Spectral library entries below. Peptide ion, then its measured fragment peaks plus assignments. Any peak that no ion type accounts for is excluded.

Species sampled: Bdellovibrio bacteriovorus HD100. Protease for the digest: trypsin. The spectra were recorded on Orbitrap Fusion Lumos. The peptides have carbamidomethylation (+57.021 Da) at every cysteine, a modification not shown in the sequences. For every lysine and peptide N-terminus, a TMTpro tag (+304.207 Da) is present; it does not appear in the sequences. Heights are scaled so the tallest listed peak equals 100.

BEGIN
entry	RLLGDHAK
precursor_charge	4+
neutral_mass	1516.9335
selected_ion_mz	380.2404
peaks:
110.071 [26%] (imm. H),
231.162 [3%] (b1(2+)),
305.214 [6%] (intact tag),
332.869 [6%] (b6(3+)),
372.756 [3%] (b4(2+)),
430.270 [100%] (b5(2+)),
451.320 [33%] (y1),
489.794 [6%] (b6-H2O(2+)),
498.799 [16%] (b6(2+)),
522.357 [16%] (y2),
534.317 [3%] (b7(2+)),
557.374 [4%] (b2-NH3),
842.502 [2%] (b5-NH3),
859.531 [2%] (b5)
END
Reliability: 0.99

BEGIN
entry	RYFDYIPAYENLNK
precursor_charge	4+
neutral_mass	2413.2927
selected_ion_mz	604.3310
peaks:
136.075 [40%] (imm. Y),
200.138 [6%] (int. NL-CO),
228.133 [7%] (int. NL),
293.112 [7%] (int. YE),
305.213 [16%] (intact tag),
332.160 [8%] (int. PAY),
443.740 [40%] (b4(2+)),
451.319 [55%] (y1),
461.201 [7%] (int. PAYE),
525.271 [34%] (b5(2+)),
565.361 [65%] (y2),
581.812 [66%] (b6(2+)),
630.339 [35%] (b7(2+)),
665.857 [100%] (b8(2+)),
678.444 [8%] (y3),
747.388 [26%] (b9(2+)),
811.909 [21%] (b10(2+)),
868.930 [13%] (b11(2+)),
886.471 [13%] (b4),
1049.535 [13%] (b5),
1134.625 [13%] (a6),
1162.618 [25%] (b6),
1330.708 [9%] (b8)
END
Reliability: 0.99

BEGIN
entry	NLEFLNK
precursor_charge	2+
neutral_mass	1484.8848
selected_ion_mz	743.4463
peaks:
305.214 [45%] (intact tag),
419.258 [48%] (b1),
451.320 [100%] (y1),
532.341 [23%] (b2),
565.363 [48%] (y2),
661.385 [62%] (b3),
678.448 [27%] (y3),
808.453 [35%] (b4),
809.454 [36%] (b4 M+1),
825.514 [23%] (y4),
921.532 [23%] (b5)
END
Reliability: 0.99

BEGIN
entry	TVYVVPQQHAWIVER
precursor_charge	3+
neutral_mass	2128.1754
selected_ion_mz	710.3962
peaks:
226.119 [15%] (int. PQ),
305.214 [10%] (intact tag),
354.177 [11%] (int. PQQ),
403.230 [7%] (y3),
406.262 [18%] (b1),
505.330 [44%] (b2),
516.311 [9%] (y4),
632.332 [21%] (y10(2+)),
668.394 [100%] (b3),
702.393 [25%] (y5),
739.470 [11%] (a4),
767.463 [82%] (b4),
773.429 [36%] (y6),
866.529 [39%] (b5),
910.488 [27%] (y7),
1021.519 [7%] (y8-NH3),
1038.548 [19%] (y8),
1263.670 [89%] (y10)
END
Reliability: 0.99

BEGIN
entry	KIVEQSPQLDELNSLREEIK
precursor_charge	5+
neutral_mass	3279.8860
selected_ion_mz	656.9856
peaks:
226.119 [22%] (int. PQ),
369.262 [6%] (b1(2+)),
425.804 [33%] (b2(2+)),
451.319 [24%] (y1),
454.230 [8%] (int. PQLD),
475.339 [46%] (b3(2+)),
539.859 [58%] (b4(2+)),
564.404 [10%] (y2),
603.889 [83%] (b5(2+)),
638.402 [27%] (b6-H2O(2+)),
646.876 [31%] (y8(2+)),
647.406 [100%] (b6(2+)),
703.419 [28%] (y9(2+)),
758.939 [10%] (y10-H2O(2+)),
759.961 [28%] (b8(2+)),
767.939 [27%] (y10(2+)),
825.455 [56%] (y11(2+)),
881.996 [46%] (y12(2+)),
906.506 [6%] (b18(3+)),
937.510 [13%] (y13-NH3(2+)),
994.550 [15%] (y14(2+))
END
Reliability: 0.99

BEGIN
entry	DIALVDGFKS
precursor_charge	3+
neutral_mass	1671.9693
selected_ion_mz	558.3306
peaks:
120.080 [18%] (imm. F),
215.102 [4%] (int. VD),
305.214 [21%] (intact tag),
420.241 [14%] (b1),
533.324 [28%] (b2),
538.351 [36%] (y2),
576.367 [27%] (a3),
604.361 [100%] (b3),
637.396 [7%] (int. GFK),
685.418 [5%] (y3),
689.450 [7%] (a4),
717.445 [75%] (b4),
742.441 [11%] (y4),
816.517 [4%] (b5),
857.467 [11%] (y5),
931.540 [4%] (b6),
988.560 [7%] (b7)
END
Reliability: 0.99